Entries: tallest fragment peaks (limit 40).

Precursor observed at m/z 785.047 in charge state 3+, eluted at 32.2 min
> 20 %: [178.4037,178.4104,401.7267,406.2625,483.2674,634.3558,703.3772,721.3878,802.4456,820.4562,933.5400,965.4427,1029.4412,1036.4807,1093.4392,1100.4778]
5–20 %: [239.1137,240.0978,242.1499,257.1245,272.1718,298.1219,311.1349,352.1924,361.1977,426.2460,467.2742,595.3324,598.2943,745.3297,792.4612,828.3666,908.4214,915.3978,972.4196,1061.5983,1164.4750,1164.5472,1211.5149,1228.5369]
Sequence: (+304.21)-TPMSVLQQAGGSM(+15.99)M(+15.99)DGPGPR
ID confidence: 0.99
Formula: C90[13C]7H162N26[15N]2O33S3 | Intensity explained: 80% | Cleavages seen: 13 of 19 | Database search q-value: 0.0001 | Protein: Serine/arginine repetitive matrix protein 2 (SRRM2, Q9UQ35) | Location: 2144-2163 | Neutral mass: 2352.119 Da | Order taken from the database: P2-M3, G10-M13, P17-G18, P19-R20
Annotation: 242.1499 int LQ; 257.1245 int QQ; 272.1718 y2; 406.2625 b1; 426.2460 y4; 483.2674 y5; 598.2943 y6; 634.3558 b3; 703.3772 b4-H2O; 721.3878 b4; 745.3297 y7; 792.4612 a5; 802.4456 b5-H2O; 820.4562 b5; 828.3666 y8-CH4SO; 915.3978 y9-CH4SO; 933.5400 b6; 965.4427 y19-H2O++; 972.4196 y10-CH4SO; 1029.4412 y11-CH4SO; 1061.5983 b7; 1093.4392 y11; 1100.4778 y12-CH4SO; 1164.4750 y12; 1228.5369 y13-CH4SO

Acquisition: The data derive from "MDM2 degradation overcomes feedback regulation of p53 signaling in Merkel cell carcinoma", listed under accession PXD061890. The sample was taken from Homo sapiens. Enzyme: trypsin. The fragmentation method was HCD, and the measurements were made on Orbitrap Fusion Lumos.